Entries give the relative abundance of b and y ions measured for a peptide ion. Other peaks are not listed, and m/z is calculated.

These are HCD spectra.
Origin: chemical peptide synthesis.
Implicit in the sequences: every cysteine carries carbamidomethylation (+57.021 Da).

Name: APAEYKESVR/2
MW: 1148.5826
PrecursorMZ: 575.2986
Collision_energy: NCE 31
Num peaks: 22
169.097 18 b_2
175.119 6 y_1
240.134 8 b_3
274.187 1 y_2
309.682 1 y_5²⁺
361.219 7 y_3
369.177 10 b_4
391.214 2 y_6²⁺
455.735 4 y_7²⁺
490.262 12 y_4
491.254 17 y_8²⁺
532.240 3 b_5
539.780 100 y_9²⁺
618.357 18 y_5
660.335 1 b_6
781.420 30 y_6
789.378 1 b_7
876.410 1 b_8
910.463 24 y_7
975.478 1 b_9
981.500 38 y_8
1078.553 3 y_9

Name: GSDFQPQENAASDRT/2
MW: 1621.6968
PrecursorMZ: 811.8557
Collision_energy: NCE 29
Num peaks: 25
145.061 1 b_2
260.088 15 b_3
276.167 5 y_2
391.194 1 y_3
407.156 12 b_4
478.226 6 y_4
496.226 1 y_9²⁺
535.215 9 b_5
544.752 18 y_10²⁺
549.263 6 y_5
608.781 1 y_11²⁺
620.300 5 y_6
632.267 1 b_6
682.315 1 y_12²⁺
734.343 8 y_7
760.326 1 b_7
863.385 7 y_8
889.369 1 b_8
991.444 4 y_9
1003.412 1 b_9
1074.449 1 b_10
1088.497 100 y_10
1145.486 1 b_11
1216.555 5 y_11
1363.624 1 y_12

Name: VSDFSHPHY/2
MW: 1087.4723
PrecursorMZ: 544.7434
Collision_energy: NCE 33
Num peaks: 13
182.081 12 y_1
187.108 4 b_2
302.135 5 b_3
319.140 100 y_2
394.180 3 y_6²⁺
416.193 22 y_3
451.693 2 y_7²⁺
495.209 6 y_8²⁺
553.252 3 y_4
640.284 9 y_5
787.352 6 y_6
902.379 9 y_7
989.411 13 y_8

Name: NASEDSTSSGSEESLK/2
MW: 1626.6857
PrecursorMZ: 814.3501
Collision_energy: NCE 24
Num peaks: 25
147.113 14 y_1
186.087 93 b_2
260.197 8 y_2
273.119 19 b_3
347.229 15 y_3
402.162 11 b_4
476.271 17 y_4
517.189 25 b_5
604.221 13 b_6
605.314 13 y_5
692.346 12 y_6
705.269 9 b_7
721.810 59 y_14²⁺
749.368 59 y_7
757.329 22 y_15²⁺
792.301 6 b_8
836.400 53 y_8
923.432 88 y_9
1024.479 57 y_10
1111.511 65 y_11
1152.429 5 b_12
1226.538 100 y_12
1281.471 5 b_13
1355.581 61 y_13
1442.613 97 y_14

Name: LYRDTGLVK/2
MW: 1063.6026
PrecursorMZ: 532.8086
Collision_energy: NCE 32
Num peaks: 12
147.113 100 y_1
246.181 30 y_2
353.680 2 b_6²⁺
433.256 5 b_3
517.334 12 y_5
548.283 18 b_4
632.361 3 y_6
649.330 2 b_5
706.352 35 b_6
819.436 96 b_7
918.504 48 b_8
951.526 3 y_8

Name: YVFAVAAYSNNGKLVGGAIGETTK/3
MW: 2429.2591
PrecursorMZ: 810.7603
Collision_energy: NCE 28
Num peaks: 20
147.113 15 y_1
263.139 50 b_2
349.208 13 y_3
410.207 28 b_3
481.245 24 b_4
535.272 20 y_5
580.313 12 b_5
672.878 7 y_14²⁺
773.415 12 y_16²⁺
776.415 9 y_8
833.436 48 y_9
854.947 28 y_17²⁺
890.465 45 y_18²⁺
925.984 100 y_19²⁺
932.505 17 y_10
975.518 39 y_20²⁺
1011.037 27 y_21²⁺
1045.589 23 y_11
1084.571 84 y_22²⁺
1092.060 8 b_22²⁺

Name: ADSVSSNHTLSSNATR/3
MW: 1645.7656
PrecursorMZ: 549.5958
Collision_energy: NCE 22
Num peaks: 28
175.119 1 y_1
187.071 13 b_2
274.103 8 b_3
274.643 1 y_5²⁺
276.167 1 y_2
318.159 1 y_6²⁺
347.204 1 y_3
373.172 4 b_4
425.225 1 y_8²⁺
450.196 1 b_9²⁺
460.204 1 b_5
461.247 1 y_4
493.754 1 y_9²⁺
506.738 1 b_10²⁺
548.279 2 y_5
550.254 2 b_11²⁺
550.776 3 y_10²⁺
594.292 11 y_11²⁺
635.311 7 y_6
637.808 100 y_12²⁺
687.342 17 y_13²⁺
730.858 55 y_14²⁺
748.395 2 y_7
788.372 10 y_15²⁺
849.442 1 y_8
899.385 1 b_9
1012.469 1 b_10
1472.661 1 b_15